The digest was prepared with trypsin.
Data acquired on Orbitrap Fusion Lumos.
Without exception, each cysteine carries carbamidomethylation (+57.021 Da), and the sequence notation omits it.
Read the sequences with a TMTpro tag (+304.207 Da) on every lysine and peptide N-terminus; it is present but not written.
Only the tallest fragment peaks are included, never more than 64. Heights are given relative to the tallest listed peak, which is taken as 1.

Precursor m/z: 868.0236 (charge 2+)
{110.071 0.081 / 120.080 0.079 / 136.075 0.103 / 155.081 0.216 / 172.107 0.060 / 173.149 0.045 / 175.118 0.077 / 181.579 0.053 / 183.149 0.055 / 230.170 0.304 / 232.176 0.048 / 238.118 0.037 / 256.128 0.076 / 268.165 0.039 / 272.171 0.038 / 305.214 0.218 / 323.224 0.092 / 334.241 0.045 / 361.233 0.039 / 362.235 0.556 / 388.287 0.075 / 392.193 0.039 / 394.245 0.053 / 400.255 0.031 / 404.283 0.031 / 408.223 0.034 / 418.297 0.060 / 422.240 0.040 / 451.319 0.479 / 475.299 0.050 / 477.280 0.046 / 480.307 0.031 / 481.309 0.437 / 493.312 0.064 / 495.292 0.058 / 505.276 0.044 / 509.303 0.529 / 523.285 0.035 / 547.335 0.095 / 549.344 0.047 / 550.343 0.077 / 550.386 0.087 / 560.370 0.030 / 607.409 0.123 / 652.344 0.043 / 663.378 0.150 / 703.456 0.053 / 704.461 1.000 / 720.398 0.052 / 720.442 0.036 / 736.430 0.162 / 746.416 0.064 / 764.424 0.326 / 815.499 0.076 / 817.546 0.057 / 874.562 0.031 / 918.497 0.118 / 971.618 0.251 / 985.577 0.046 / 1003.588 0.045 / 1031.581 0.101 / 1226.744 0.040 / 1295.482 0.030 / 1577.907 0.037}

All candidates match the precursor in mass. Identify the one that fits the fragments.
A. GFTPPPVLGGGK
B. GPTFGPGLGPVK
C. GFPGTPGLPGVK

Candidate C: GFPGTPGLPGVK. The matched b and y ions number 4 for A, 10 for B and 14 for C.

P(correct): 0.99
Identified fragments:
- 704.461: y4
- 362.235: b1
- 509.303: b2
- 451.319: y1
- 481.309: a2
- 764.424: b5
- 971.618: y7
- 305.214: tag ion
- 155.081: PG internal
- 736.430: a5
- 663.378: b4
- 607.409: y3
- 918.497: b7
- 1031.581: b8
- 550.386: y2
- 120.080: imm. F
- 256.128: PGT internal
- 746.416: b5-18
- 817.546: y5
- 334.241: a1
- 1003.588: a8
- 422.240: PGLPG internal
- 1226.744: y10
- 268.165: PGL internal
- 238.118: PGT-18 internal
- 523.285: PGTPGL internal
- 874.562: y6